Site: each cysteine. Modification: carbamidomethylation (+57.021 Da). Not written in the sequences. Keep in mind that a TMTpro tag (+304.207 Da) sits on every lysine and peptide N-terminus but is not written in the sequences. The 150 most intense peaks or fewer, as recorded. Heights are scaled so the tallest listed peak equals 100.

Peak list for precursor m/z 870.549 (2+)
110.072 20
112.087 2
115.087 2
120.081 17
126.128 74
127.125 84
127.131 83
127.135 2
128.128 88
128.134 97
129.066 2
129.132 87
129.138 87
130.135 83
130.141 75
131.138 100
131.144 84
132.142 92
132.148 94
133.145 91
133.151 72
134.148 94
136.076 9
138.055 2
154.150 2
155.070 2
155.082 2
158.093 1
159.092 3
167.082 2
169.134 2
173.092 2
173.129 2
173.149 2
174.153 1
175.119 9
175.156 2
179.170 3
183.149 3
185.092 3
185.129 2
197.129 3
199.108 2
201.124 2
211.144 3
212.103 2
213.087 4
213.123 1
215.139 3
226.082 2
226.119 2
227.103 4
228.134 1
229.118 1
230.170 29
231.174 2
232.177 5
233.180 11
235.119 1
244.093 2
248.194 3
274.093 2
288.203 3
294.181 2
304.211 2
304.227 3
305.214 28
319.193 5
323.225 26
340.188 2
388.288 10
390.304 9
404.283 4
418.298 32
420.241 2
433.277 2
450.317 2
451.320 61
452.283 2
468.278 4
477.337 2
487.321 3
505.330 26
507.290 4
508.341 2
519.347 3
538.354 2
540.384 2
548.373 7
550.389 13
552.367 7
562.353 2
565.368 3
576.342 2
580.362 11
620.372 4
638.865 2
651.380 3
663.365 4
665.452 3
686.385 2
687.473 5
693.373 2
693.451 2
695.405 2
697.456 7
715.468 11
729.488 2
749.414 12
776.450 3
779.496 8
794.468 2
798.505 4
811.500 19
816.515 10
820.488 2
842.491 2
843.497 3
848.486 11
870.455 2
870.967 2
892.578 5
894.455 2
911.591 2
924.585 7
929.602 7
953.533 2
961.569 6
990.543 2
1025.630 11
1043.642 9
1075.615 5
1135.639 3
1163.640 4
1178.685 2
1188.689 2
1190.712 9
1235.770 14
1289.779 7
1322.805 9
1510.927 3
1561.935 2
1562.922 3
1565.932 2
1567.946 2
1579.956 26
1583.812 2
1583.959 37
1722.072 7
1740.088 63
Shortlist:
1. LSPITINFVK (0.99)
Modified residues: only the fixed ones | Intensity explained: 80% | Source protein: ATP synthase peripheral stalk subunit OSCP, mitochondrial (ATP5PO, A0A9F2MVE1) | Protein positions: 100-109 | Residues the ladder does not order: P3-I4
Fragment matches: reporter ion 131.14, reporter ion 128.13, reporter ion 132.15, reporter ion 134.15, reporter ion 132.14, reporter ion 133.15, reporter ion 128.13, reporter ion 129.13, reporter ion 129.14, reporter ion 127.13, reporter ion 131.14, reporter ion 130.14, reporter ion 127.13, reporter ion 130.14, reporter ion 126.13, reporter ion 133.15, prec 1740.09, y1 451.32, b1 418.30, tag ion 305.21, b2 505.33, y4 811.50, imm(F) 120.08, y8 1235.77, y2 550.39, y6 1025.63, b4 715.47, b5 816.52, a1 390.30, b7 1043.64, y9 1322.81, b8 1190.71, y5 924.59, y3 697.46, b9 1289.78, b6 929.60, a4 687.47, b5-H2O 798.51, b2-H2O 487.32, b6-H2O 911.59, y4-NH3 794.47, reporter ion 127.14, int(PITINF) 686.39, a2 477.34

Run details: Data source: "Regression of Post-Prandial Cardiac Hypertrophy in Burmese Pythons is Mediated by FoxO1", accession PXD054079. The biological material was derived from Python bivittatus. Digestion enzyme: trypsin. Measured on Q Exactive HF-X. Processing: isotope clusters collapsed and converted to charge 1; other peaks left as measured.